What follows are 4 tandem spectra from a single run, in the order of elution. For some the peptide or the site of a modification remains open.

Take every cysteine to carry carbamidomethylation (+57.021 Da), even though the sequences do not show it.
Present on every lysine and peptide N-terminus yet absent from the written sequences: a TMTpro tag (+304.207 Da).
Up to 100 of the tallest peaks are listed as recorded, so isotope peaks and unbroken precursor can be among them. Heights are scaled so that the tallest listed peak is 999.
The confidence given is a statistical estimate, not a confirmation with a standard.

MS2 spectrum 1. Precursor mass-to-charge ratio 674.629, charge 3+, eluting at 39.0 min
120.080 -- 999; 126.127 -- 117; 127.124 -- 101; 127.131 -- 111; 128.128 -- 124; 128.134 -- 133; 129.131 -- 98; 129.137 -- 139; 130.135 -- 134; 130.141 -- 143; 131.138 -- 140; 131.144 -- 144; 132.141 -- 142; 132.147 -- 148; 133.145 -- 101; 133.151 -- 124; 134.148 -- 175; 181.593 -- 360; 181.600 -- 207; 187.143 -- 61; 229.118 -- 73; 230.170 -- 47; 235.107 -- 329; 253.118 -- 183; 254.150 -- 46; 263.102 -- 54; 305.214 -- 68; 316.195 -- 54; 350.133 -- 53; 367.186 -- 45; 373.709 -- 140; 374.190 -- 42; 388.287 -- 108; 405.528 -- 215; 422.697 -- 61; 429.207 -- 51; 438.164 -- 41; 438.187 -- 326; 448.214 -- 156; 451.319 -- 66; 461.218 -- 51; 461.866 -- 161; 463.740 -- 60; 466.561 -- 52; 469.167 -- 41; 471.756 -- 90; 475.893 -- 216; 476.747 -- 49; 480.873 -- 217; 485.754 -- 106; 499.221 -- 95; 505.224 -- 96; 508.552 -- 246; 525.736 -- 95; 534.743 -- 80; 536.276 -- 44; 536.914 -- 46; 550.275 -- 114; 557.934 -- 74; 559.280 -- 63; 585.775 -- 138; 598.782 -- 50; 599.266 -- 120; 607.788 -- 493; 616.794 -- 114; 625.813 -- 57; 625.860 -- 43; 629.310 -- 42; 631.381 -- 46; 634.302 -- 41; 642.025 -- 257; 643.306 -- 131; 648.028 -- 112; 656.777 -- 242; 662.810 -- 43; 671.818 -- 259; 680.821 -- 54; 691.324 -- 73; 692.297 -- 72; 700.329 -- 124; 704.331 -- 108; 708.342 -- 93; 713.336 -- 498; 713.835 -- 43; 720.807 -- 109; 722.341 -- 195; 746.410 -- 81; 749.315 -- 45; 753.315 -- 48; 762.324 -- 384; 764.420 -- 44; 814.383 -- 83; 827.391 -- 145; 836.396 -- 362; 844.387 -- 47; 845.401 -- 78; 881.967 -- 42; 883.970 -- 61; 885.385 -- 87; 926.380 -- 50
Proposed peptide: RTS(ph)DSHEDAGTLDFS
How sure: 55%
Could also be: RT(ph)SDSHEDAGTLDFS, probability 45%
The peaks do not settle the modification site.
Protein match: Myosin-binding protein C, cardiac-type (Mybpc3, Q3UIK0) | Neutral mass: 2020.865 Da
Assignments for the first candidate:
y2: 253.118
b4: 844.387
b4^2: 422.697
b6^2: 534.743
b7^2: 599.266
b8^2: 656.777
b9^2: 692.297
b10^2: 720.807
b13^2: 885.385
y2-H2O: 235.107
y3-H2O: 350.133
b3-H3PO4: 631.381
b3-H3PO4^2: 316.195
b4-H3PO4: 746.410
b4-H3PO4^2: 373.709
b6-H3PO4^2: 485.754
b6-H2O^2: 525.736
b7-H3PO4^2: 550.275
b8-H3PO4^2: 607.788
b9-H3PO4^2: 643.306
b10-H3PO4^2: 671.818
b11-H3PO4^2: 722.341
b11-H2O^2: 762.324
b13-H3PO4^2: 836.396
internal LD: 229.118
internal DF: 263.102
internal DSHE: 469.167
imm(F): 120.080
whole tag: 305.214
tag reporter: 126.127
tag reporter: 127.124
tag reporter: 127.131
tag reporter: 128.128
tag reporter: 128.134
tag reporter: 129.131
tag reporter: 129.137
tag reporter: 130.135
tag reporter: 130.141
tag reporter: 131.138
tag reporter: 131.144
tag reporter: 132.141
tag reporter: 132.147
tag reporter: 133.145
tag reporter: 133.151
tag reporter: 134.148

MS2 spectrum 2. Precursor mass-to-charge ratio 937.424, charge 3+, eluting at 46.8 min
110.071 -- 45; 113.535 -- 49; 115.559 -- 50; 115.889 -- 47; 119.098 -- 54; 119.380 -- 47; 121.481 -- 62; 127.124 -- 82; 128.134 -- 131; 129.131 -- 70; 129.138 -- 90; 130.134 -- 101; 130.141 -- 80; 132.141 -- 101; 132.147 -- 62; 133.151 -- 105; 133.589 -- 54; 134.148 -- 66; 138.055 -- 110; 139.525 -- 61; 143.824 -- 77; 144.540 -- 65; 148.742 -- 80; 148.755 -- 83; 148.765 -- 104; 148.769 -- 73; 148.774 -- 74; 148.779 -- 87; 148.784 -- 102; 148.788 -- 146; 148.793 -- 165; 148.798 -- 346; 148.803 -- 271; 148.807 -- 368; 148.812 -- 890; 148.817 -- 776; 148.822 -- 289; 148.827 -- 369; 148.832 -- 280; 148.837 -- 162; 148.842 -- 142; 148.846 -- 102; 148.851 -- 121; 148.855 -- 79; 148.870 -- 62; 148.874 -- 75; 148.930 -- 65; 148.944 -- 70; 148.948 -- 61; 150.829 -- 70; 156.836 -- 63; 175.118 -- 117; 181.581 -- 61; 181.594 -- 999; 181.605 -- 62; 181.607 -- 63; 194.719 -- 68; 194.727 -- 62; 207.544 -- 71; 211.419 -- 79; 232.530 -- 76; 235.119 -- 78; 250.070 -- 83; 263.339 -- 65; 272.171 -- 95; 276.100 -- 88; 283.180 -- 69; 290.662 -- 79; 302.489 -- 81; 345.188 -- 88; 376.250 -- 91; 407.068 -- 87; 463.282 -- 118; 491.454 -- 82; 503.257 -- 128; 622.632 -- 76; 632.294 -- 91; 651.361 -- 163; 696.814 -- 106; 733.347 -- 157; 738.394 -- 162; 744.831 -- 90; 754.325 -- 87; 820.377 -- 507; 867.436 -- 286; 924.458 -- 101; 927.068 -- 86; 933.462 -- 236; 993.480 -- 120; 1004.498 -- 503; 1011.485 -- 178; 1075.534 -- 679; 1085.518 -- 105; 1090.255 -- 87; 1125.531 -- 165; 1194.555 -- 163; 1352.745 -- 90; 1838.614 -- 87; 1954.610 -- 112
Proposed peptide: ASTSSEGSNS(ph)TDNIAALSTEQEAR
How sure: 70%
Could also be: ASTSSEGSNST(ph)DNIAALSTEQEAR, probability 25%
The peaks do not settle the modification site.
Protein match: NHS-like protein 2 (Nhsl2, B1AXH1) | Neutral mass: 2809.250 Da
Assignments for the first candidate:
y1: 175.118
y4: 503.257
y5: 632.294
y6: 733.347
y7: 820.377
y8: 933.462
y9: 1004.498
y10: 1075.534
b1: 376.250
b2: 463.282
b4: 651.361
b5: 738.394
b6: 867.436
b7: 924.458
b8: 1011.485
b9: 1125.531
b8-H2O: 993.480
b10-H3PO4: 1194.555
tag reporter: 127.124
tag reporter: 128.134
tag reporter: 129.131
tag reporter: 129.138
tag reporter: 130.134
tag reporter: 130.141
tag reporter: 132.141
tag reporter: 132.147
tag reporter: 133.151
tag reporter: 134.148

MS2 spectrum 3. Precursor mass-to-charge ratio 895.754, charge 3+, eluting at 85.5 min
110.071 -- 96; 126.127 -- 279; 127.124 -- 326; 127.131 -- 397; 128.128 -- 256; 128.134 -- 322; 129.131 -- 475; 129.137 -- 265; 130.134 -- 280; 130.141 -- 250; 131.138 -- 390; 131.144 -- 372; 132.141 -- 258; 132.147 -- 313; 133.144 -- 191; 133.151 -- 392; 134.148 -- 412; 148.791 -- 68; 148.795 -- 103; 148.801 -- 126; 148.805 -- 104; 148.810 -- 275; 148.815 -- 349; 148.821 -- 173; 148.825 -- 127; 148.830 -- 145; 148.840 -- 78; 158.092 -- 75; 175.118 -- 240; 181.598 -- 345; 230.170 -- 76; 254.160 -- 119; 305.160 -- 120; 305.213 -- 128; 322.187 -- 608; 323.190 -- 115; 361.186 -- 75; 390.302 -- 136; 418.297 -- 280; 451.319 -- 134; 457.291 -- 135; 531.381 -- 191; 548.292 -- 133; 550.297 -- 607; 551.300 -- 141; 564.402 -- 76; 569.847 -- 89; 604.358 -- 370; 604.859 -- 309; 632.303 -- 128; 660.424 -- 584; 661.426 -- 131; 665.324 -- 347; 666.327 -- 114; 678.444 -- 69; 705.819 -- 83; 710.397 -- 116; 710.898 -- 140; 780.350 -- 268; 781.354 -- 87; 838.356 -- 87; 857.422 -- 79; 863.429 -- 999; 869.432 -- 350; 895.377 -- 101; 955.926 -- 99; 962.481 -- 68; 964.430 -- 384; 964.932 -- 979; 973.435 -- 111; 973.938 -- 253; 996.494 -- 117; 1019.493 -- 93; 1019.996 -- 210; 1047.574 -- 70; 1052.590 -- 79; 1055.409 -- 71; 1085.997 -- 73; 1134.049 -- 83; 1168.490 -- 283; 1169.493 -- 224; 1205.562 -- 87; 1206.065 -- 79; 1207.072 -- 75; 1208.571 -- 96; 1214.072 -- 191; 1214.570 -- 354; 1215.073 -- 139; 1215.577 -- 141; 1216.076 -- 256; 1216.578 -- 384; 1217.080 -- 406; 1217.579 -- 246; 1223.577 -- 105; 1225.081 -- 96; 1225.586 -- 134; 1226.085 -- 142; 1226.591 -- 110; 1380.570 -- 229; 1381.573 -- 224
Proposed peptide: ILEPRPQS(ph)PDLCDDDVEFR
How sure: 99%
Could also be: none found
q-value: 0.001 | Protein match: Septin-4 (Septin4, P28661) | Neutral mass: 2684.240 Da
Assignments:
y1: 175.118
y2: 322.187
y4: 550.297
y5: 665.324
y6: 780.350
y8: 1055.409
y9: 1168.490
y11: 1380.570
b1: 418.297
b2: 531.381
b3: 660.424
b5^2: 457.291
b7^2: 569.847
y1-NH3: 158.092
y2-NH3: 305.160
y16-H3PO4^2: 964.430
b8-H3PO4^2: 604.358
b10-H3PO4^2: 710.397
b15-H3PO4^2: 1019.493
a1: 390.302
whole tag: 305.213
tag reporter: 126.127
tag reporter: 127.124
tag reporter: 127.131
tag reporter: 128.128
tag reporter: 128.134
tag reporter: 129.131
tag reporter: 129.137
tag reporter: 130.134
tag reporter: 130.141
tag reporter: 131.138
tag reporter: 131.144
tag reporter: 132.141
tag reporter: 132.147
tag reporter: 133.144
tag reporter: 133.151
tag reporter: 134.148
y2 iso1: 323.190
y4 iso1: 551.300
b8-H3PO4^2 iso1: 604.859
b3 iso1: 661.426
y5 iso1: 666.327
b10-H3PO4^2 iso1: 710.898
y6 iso1: 781.354
b15-H3PO4^2 iso1: 1019.996
y9 iso1: 1169.493
y11 iso1: 1381.573

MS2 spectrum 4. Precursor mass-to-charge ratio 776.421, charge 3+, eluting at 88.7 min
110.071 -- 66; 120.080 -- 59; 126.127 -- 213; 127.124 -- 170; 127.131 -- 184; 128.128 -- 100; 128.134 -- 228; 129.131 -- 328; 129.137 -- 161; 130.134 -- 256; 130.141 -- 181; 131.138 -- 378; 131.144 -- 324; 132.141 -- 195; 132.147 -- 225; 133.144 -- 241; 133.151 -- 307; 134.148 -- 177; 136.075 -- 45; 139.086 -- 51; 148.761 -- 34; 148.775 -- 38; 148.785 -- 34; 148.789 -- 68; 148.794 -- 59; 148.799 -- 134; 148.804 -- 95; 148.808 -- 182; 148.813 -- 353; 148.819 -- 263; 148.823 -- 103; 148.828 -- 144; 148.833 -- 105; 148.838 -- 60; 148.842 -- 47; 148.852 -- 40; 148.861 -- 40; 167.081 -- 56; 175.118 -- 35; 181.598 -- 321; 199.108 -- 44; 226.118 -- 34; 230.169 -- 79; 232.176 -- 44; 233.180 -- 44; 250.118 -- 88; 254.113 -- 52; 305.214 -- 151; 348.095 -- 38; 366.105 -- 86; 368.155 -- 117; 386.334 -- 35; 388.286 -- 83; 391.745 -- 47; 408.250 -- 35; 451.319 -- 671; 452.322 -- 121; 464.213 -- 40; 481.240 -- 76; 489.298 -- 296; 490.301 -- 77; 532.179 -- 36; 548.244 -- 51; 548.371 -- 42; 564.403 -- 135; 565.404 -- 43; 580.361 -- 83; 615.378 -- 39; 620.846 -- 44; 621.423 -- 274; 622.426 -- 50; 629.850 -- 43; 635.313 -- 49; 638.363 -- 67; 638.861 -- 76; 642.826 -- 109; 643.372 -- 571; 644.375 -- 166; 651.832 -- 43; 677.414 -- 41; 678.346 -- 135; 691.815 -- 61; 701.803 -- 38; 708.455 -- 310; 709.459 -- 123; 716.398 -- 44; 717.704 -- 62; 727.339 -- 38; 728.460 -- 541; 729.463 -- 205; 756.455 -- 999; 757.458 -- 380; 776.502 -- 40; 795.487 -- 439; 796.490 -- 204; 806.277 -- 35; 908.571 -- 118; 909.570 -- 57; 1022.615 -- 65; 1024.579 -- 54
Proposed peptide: PSPGIPTS(ph)PSNLSSGLK
How sure: 90%
Could also be: none found
Protein match: Regulation of nuclear pre-mRNA domain-containing protein 2 (Rprd2, Q6NXI6) | Neutral mass: 2326.241 Da
Assignments:
y1: 451.319
y2: 564.403
y3: 621.423
y4: 708.455
y5: 795.487
y6: 908.571
y7: 1022.615
b2: 489.298
b4: 643.372
b5: 756.455
y10-H3PO4^2: 638.363
y10-H2O^2: 678.346
a4: 615.378
a5: 728.460
internal PT: 199.108
internal PTS(ph)-H2O: 348.095
internal PTS(ph): 366.105
whole tag: 305.214
tag reporter: 126.127
tag reporter: 127.124
tag reporter: 127.131
tag reporter: 128.128
tag reporter: 128.134
tag reporter: 129.131
tag reporter: 129.137
tag reporter: 130.134
tag reporter: 130.141
tag reporter: 131.138
tag reporter: 131.144
tag reporter: 132.141
tag reporter: 132.147
tag reporter: 133.144
tag reporter: 133.151
tag reporter: 134.148
y1 iso1: 452.322
b2 iso1: 490.301
y2 iso1: 565.404
y3 iso1: 622.426
y10-H3PO4^2 iso1: 638.861
b4 iso1: 644.375
y4 iso1: 709.459
a5 iso1: 729.463
b5 iso1: 757.458
y5 iso1: 796.490
y6 iso1: 909.570

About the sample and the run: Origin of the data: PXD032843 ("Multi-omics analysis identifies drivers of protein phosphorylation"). Organism of origin: Mus musculus. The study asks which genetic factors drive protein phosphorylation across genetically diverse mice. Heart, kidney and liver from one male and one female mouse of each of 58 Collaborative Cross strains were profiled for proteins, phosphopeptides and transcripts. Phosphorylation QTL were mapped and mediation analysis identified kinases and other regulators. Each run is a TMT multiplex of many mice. Sample conditions: strain: Collaborative Cross strains (mixed in multiplex); material: heart; treatment: fasted 6 hours; extract: Fe-NTA phosphopeptide enrichment; multiplexed samples: male and female mice of 58 Collaborative Cross strains plus pooled reference. Proteins were proteolysed with trypsin. Acquired with HCD fragmentation.